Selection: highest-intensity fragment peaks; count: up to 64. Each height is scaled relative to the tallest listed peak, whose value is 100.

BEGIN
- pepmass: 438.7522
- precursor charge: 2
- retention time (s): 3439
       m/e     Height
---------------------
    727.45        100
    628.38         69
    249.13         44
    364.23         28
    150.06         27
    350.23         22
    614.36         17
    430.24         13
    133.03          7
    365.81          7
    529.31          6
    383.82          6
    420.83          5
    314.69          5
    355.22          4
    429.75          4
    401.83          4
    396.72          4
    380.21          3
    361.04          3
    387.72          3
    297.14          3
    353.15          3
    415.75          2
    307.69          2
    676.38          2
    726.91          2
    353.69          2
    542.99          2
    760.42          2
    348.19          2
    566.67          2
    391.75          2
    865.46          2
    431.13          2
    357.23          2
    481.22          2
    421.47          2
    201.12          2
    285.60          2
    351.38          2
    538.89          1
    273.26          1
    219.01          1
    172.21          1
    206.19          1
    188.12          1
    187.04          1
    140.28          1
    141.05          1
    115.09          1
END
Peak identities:
727.45: b7
628.38: b6
249.13: y2
364.23: b7²⁺
150.06: y1
430.24: prec-NH3²⁺
529.31: b5
314.69: b6²⁺
355.22: b7-H2O²⁺
429.75: prec-H2O²⁺
676.38: y6
348.19: y3
357.23: b3
201.12: b2
Peptide call: ISRTAVVM
How sure: 99%
Elemental formula: C37H69N11O11S
Theoretical neutral mass: 875.4899 Da
Precursor error: -0.0 ppm
Intensity explained: 71%
Bonds covered: 5 of 7
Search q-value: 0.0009
Observed mass: 875.490 Da

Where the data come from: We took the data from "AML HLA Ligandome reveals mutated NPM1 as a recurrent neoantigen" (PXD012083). Material from Homo sapiens was analysed. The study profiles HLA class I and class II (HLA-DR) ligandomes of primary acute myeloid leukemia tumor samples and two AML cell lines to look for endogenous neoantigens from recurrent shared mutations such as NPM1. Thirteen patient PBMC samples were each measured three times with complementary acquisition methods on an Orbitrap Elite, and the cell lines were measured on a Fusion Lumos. Cell lysis, HLA class I capture with W6/32 or HLA-DR capture with L243 on Protein A Sepharose, acetic acid elution, MWCO filtration, C18 StageTip desalting; nanoLC-MS/MS on in-house C18 columns, Orbitrap Elite (patients) or Fusion Lumos (cell lines). Sample conditions: material: peripheral blood mononuclear cells; clinical group: acute myeloid leukemia; extract: HLA-bound peptides (immunoprecipitation). Digestion: none; peptides measured without protease treatment. Method used for fragmentation: CID.